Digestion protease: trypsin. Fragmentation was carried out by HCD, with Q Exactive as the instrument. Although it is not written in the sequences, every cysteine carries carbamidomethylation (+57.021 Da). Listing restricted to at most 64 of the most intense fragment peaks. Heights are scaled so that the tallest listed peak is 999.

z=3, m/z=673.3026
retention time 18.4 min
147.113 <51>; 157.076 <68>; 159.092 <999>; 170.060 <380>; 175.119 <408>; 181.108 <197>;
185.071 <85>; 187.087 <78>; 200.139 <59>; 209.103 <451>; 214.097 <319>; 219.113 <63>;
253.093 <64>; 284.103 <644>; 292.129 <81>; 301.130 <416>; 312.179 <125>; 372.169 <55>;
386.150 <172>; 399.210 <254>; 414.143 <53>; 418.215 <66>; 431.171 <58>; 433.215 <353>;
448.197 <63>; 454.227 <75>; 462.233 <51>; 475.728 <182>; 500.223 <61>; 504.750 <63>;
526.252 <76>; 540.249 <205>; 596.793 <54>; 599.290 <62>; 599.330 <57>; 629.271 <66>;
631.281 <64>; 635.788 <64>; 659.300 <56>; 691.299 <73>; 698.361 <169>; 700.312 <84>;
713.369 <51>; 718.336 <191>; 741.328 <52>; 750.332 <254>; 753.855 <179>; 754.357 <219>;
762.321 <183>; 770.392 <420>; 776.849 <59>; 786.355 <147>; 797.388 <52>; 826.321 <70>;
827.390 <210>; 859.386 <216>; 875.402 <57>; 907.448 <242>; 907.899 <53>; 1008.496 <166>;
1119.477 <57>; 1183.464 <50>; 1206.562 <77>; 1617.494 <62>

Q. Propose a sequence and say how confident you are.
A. WNFATQDM[+15.9949]THGNSLSHR (99%)

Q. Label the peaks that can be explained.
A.
ion	m/z
Imm-W	159.092
y1	175.119
int FA	219.113
b2-NH3	284.103
b2	301.130
y2	312.179
int M[+15.9949]TH	386.150
y3	399.210
b3-NH3	431.171
b3	448.197
y8++	454.227
y9++	504.750
y5	599.330
y11++	635.788
y12-NH3++	691.299
y6	713.369
y13-CH4SO++	718.336
y13-H2O++	741.328
y13++	750.332
y7	770.392
y14-H2O++	776.849
y15-CH4SO++	827.390
y15++	859.386
y8	907.448
y16-NH3++	907.899
y9	1008.496
y11-CH4SO	1206.562
Likely interfering peptide: HAYQVVHDELMM[+15.9949]DGNSR, 3+, precursor 673.30. Ions: b2 209.103, b3 372.169, y4 433.215, b4 500.223, b5 599.290, b6 698.361, y7 826.321, y10 1183.464